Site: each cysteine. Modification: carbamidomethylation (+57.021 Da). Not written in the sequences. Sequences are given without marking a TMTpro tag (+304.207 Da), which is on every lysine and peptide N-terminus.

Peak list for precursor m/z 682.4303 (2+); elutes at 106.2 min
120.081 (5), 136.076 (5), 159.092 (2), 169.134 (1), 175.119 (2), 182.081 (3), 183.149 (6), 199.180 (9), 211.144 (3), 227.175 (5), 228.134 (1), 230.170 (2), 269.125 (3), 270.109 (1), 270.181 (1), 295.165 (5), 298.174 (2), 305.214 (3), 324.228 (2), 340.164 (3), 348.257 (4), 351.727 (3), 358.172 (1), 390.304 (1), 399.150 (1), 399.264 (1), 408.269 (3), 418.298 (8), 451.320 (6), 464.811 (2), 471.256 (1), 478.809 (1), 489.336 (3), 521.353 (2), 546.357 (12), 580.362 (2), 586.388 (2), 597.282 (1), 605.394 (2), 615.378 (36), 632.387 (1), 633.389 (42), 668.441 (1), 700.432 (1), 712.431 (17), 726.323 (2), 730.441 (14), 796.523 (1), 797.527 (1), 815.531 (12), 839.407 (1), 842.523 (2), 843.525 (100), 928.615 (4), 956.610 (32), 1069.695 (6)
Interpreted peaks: 843.525 [b5], 633.389 [b3], 615.378 [b3-H2O], 956.610 [b6], 712.431 [b4-H2O], 730.441 [b4], 546.357 [b2], 815.531 [a5], 199.180 [int(II-CO)], 418.298 [b1], 183.149 [int(PI-CO)], 1069.695 [b7], 227.175 [int(II)], 295.165 [y2], 136.076 [Y immonium], 928.615 [a6], 211.144 [int(PI)], 182.081 [y1], 305.214 [cleaved tag], 605.394 [a3], 324.228 [int(PII)], 298.174 [int(SPI)], 390.304 [a1]
Peptide: LQSPIILLY
Probability correct: 99%
Elemental formula: C60[13C]7H111N11[15N]2O16
Calculated monoisotopic mass: 1362.8447 Da
Intensity explained: 83%
Backbone bonds with an ion: 8 of 8
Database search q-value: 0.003
Protein: Glutamate receptor ionotropic, NMDA 2B (Grin2b, Q00960)
Location: 223-231
Species: Rattus norvegicus
Observed mass: 1362.846 Da
Peptide ends: one end was not made by the enzyme
Stretches of unproven order: none

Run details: The origin of the sample is Rattus norvegicus. Sample details: material: hippocampus; time: young adult (8 weeks old at start); tmt mix: ethanol gavage and water gavage rats; fraction: 17. enzyme=trypsin. Spectra were acquired on Q Exactive HF.